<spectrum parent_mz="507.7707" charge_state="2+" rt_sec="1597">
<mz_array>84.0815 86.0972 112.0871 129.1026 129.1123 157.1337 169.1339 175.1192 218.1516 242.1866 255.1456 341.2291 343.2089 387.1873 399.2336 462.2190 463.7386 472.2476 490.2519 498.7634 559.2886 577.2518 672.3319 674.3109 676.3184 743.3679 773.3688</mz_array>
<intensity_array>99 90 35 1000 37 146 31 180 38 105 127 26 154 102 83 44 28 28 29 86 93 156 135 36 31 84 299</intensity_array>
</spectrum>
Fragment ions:
175.1192 y1
343.2089 y3
472.2476 y4
559.2886 y5
674.3109 y6
341.2291 b3
672.3319 b6
743.3679 b7
255.1456 y2-17
463.7386 y8-17^2
157.1337 a2
498.7634 prec-18^2
86.0972 immonium L/I
112.0871 immonium R-17
129.1123 immonium R
Likeliest peptide: ALRDSEAPR
Probability correct: 99%
Other candidates: nothing close
Mods: none
Molecular formula: C41H71N15O15
Theoretical neutral mass: 1013.5254 Da
Intensity explained: 39%
Backbone bonds with an ion: 6 of 8
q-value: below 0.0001
Stretches of unproven order: A1-R3

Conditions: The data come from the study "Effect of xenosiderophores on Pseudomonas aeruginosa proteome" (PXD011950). organism=Pseudomonas aeruginosa PAO1. Sample details: strain: PAO1; material: cell lysate; medium: iron-starvation medium. Proteins were proteolysed with trypsin. Mass spectrometer used: Q Exactive.